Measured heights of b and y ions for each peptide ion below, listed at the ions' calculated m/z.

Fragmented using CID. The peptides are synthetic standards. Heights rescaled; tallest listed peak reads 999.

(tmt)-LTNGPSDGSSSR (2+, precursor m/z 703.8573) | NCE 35
peak 343.254 / 120 b1
peak 436.215 / 10 y4
peak 444.302 / 70 b2
peak 493.237 / 999 y5
peak 558.345 / 110 b3
peak 608.263 / 30 y6
peak 615.366 / 100 b4
peak 792.348 / 70 y8
peak 799.451 / 50 b6
peak 849.370 / 110 y9
peak 914.478 / 899 b7
peak 963.413 / 90 y10
peak 971.500 / 40 b8
peak 1058.532 / 50 b9
peak 1064.460 / 210 y11
peak 1145.564 / 40 b10
peak 1232.596 / 50 b11

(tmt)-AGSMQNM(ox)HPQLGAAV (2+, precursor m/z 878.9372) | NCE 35
peak 430.266 / 27 y5
peak 445.261 / 27 b3
peak 551.752 / 54 b8++
peak 558.325 / 54 y6
peak 576.301 / 54 b4
peak 655.377 / 567 y7
peak 664.308 / 351 b10++
peak 704.360 / 81 b5
peak 720.850 / 540 b11++
peak 749.361 / 297 b12++
peak 784.879 / 864 b13++
peak 792.436 / 54 y8
peak 818.403 / 108 b6
peak 820.398 / 999 b14++
peak 965.438 / 81 b7
peak 1102.497 / 675 b8

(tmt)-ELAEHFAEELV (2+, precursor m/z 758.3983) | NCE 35
peak 405.221 / 60 b5++
peak 478.756 / 50 b6++
peak 514.274 / 90 b7++
peak 543.334 / 90 b3
peak 578.795 / 130 b8++
peak 579.295 / 140 y10++
peak 643.317 / 999 b9++
peak 672.377 / 50 b4
peak 699.859 / 609 b10++
peak 809.435 / 50 b5
peak 844.420 / 10 y7
peak 956.504 / 40 b6
peak 1027.541 / 30 b7

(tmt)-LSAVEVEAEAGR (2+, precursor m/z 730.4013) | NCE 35
peak 232.140 / 20 y2
peak 303.178 / 519 y3
peak 343.254 / 290 b1
peak 430.286 / 340 b2
peak 432.220 / 40 y4
peak 480.243 / 20 y9++
peak 501.323 / 480 b3
peak 503.257 / 849 y5
peak 515.762 / 20 y10++
peak 559.278 / 20 y11++
peak 600.392 / 599 b4
peak 632.300 / 130 y6
peak 828.503 / 380 b6
peak 860.411 / 440 y8
peak 957.545 / 929 b7
peak 959.479 / 579 y9
peak 1028.583 / 280 b8
peak 1030.516 / 440 y10
peak 1117.548 / 879 y11
peak 1157.625 / 999 b9
peak 1228.662 / 190 b10
peak 1285.684 / 200 b11

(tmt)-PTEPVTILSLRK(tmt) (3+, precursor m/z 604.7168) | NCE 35
peak 188.642 / 31 y1++
peak 323.234 / 31 y3++
peak 376.276 / 437 y1
peak 423.292 / 31 y5++
peak 428.271 / 219 b2
peak 479.834 / 62 y6++
peak 530.358 / 94 y7++
peak 532.377 / 31 y2
peak 557.313 / 593 b3
peak 579.892 / 62 y8++
peak 628.419 / 999 y9++
peak 654.366 / 62 b4
peak 692.940 / 125 y10++
peak 718.937 / 219 b11++
peak 732.493 / 125 y4
peak 743.464 / 250 y11++
peak 753.434 / 219 b5
peak 845.577 / 94 y5
peak 854.482 / 250 b6
peak 958.661 / 31 y6
peak 967.566 / 125 b7
peak 1059.709 / 62 y7
peak 1080.650 / 62 b8
peak 1255.830 / 187 y9

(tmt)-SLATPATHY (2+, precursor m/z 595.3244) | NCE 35
peak 317.202 / 30 b1
peak 319.140 / 370 y2
peak 420.188 / 130 y3
peak 430.286 / 50 b2
peak 491.225 / 400 y4
peak 501.323 / 160 b3
peak 504.787 / 829 b8++
peak 588.278 / 200 y5
peak 602.371 / 380 b4
peak 689.325 / 30 y6
peak 760.362 / 20 y7
peak 770.461 / 390 b6
peak 871.509 / 999 b7
peak 873.446 / 30 y8
peak 1008.568 / 10 b8

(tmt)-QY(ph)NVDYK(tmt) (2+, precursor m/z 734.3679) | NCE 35
peak 358.229 / 50 b1
peak 376.276 / 90 y1
peak 377.221 / 30 y4++
peak 539.339 / 979 y2
peak 601.258 / 30 b2
peak 654.366 / 90 y3
peak 715.301 / 60 b3
peak 753.434 / 30 y4
peak 814.370 / 90 b4
peak 867.477 / 40 y5
peak 929.397 / 999 b5
peak 1092.460 / 80 b6
peak 1110.507 / 100 y6

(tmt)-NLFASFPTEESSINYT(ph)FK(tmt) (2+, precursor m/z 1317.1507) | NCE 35
peak 376.276 / 10 y1
peak 457.297 / 20 b2
peak 523.344 / 40 y2
peak 604.366 / 40 b3
peak 675.403 / 60 b4
peak 762.435 / 60 b5
peak 867.422 / 10 y4
peak 909.503 / 100 b6
peak 936.437 / 10 y13++
peak 979.953 / 10 y14++
peak 981.464 / 20 y5
peak 1015.471 / 10 y15++
peak 1089.006 / 20 y16++
peak 1094.548 / 20 y6
peak 1107.604 / 10 b8
peak 1145.548 / 10 y17++
peak 1181.581 / 30 y7
peak 1236.646 / 50 b9
peak 1268.613 / 999 y8
peak 1365.689 / 30 b10
peak 1452.721 / 20 b11
peak 1627.745 / 60 y11
peak 1652.837 / 30 b13
peak 1724.798 / 60 y12
peak 1766.880 / 30 b14
peak 1871.867 / 10 y13
peak 1929.943 / 10 b15

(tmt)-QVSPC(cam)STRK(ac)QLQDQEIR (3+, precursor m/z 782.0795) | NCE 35
peak 288.203 / 150 y2
peak 330.669 / 50 y5++
peak 358.229 / 80 b1
peak 417.246 / 30 y3
peak 457.297 / 80 b2
peak 544.329 / 110 b3
peak 545.304 / 330 y4
peak 573.300 / 80 b8++
peak 600.323 / 200 y9++
peak 641.382 / 20 b4
peak 658.353 / 20 b9++
peak 660.331 / 20 y5
peak 678.373 / 30 y10++
peak 722.382 / 90 b10++
peak 728.897 / 120 y11++
peak 772.413 / 320 y12++
peak 788.390 / 20 y6
peak 801.413 / 20 b5
peak 842.954 / 100 b12++
peak 852.428 / 60 y13++
peak 888.445 / 30 b6
peak 900.467 / 999 b13++
peak 901.474 / 160 y7
peak 944.471 / 100 y15++
peak 964.497 / 110 b14++
peak 989.492 / 30 b7
peak 994.005 / 220 y16++
peak 1029.532 / 360 y8
peak 1085.560 / 200 b16++
peak 1145.594 / 40 b8
peak 1199.638 / 60 y9
peak 1315.699 / 20 b9
peak 1443.758 / 10 b10

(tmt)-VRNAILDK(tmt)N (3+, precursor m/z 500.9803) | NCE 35
peak 243.174 / 60 b2++
peak 300.195 / 90 b3++
peak 329.239 / 60 b1
peak 335.714 / 130 b4++
peak 359.718 / 30 y4++
peak 392.256 / 190 b5++
peak 416.260 / 50 y5++
peak 448.798 / 170 b6++
peak 451.779 / 999 y6++
peak 485.340 / 70 b2
peak 490.319 / 360 y2
peak 506.311 / 390 b7++
peak 586.851 / 60 y8++
peak 599.383 / 20 b3
peak 605.346 / 170 y3
peak 670.420 / 40 b4
peak 684.940 / 30 b8++
peak 718.430 / 160 y4
peak 783.504 / 50 b5
peak 831.514 / 20 y5
peak 896.588 / 10 b6
peak 902.551 / 30 y6
peak 1011.615 / 20 b7

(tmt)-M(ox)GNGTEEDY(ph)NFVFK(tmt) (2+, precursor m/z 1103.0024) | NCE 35
peak 376.276 / 370 y1
peak 377.206 / 130 b1
peak 434.227 / 20 b2
peak 523.344 / 629 y2
peak 548.270 / 100 b3
peak 605.291 / 50 b4
peak 622.413 / 230 y3
peak 706.339 / 100 b5
peak 769.481 / 170 y4
peak 829.371 / 30 y11++
peak 835.382 / 210 b6
peak 883.524 / 100 y5
peak 886.393 / 10 y12++
peak 914.903 / 40 y13++
peak 964.424 / 230 b7
peak 1079.451 / 699 b8
peak 1126.554 / 999 y6
peak 1241.581 / 310 y7
peak 1322.481 / 40 b9
peak 1370.623 / 50 y8
peak 1436.524 / 50 b10
peak 1499.666 / 30 y9
peak 1583.592 / 140 b11
peak 1600.713 / 80 y10
peak 1657.735 / 160 y11
peak 1682.661 / 270 b12
peak 1771.778 / 40 y12
peak 1828.799 / 150 y13
peak 1829.729 / 390 b13